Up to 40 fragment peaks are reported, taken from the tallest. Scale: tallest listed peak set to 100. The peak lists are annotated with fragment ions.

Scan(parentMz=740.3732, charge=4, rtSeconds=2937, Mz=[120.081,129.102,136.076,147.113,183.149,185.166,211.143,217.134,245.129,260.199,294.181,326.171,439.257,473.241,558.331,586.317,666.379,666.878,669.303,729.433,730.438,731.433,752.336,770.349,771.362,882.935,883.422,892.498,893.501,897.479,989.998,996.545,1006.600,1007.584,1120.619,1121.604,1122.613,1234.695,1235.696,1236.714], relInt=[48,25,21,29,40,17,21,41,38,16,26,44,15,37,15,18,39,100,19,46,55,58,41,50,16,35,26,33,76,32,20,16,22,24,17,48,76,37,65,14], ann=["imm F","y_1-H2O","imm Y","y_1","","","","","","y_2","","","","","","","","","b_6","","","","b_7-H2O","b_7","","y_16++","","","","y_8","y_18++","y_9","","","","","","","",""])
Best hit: THLMDATPLTLGQEFSGYVSQLDHGLK - probable, 90%
PTMs: none; Precursor error: +1.5 ppm; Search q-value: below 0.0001; Stretches of unproven order: T1-A6, P8-L9, T10-L11, G12-Y18, S20-G25

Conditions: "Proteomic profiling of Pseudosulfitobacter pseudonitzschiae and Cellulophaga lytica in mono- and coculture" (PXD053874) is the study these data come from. Species in the dataset: Cellulophaga lytica and Pseudosulfitobacter pseudonitzschiae. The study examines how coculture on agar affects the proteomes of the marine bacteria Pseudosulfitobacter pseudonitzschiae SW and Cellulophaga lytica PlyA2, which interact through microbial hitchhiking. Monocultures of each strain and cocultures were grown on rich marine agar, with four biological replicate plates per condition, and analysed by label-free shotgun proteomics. Experimental condition: material: cells from agar colonies; medium: RMAR agar (1.2% agar). Protease for the digest: trypsin. Data were collected with HCD fragmentation on Orbitrap Exploris 480.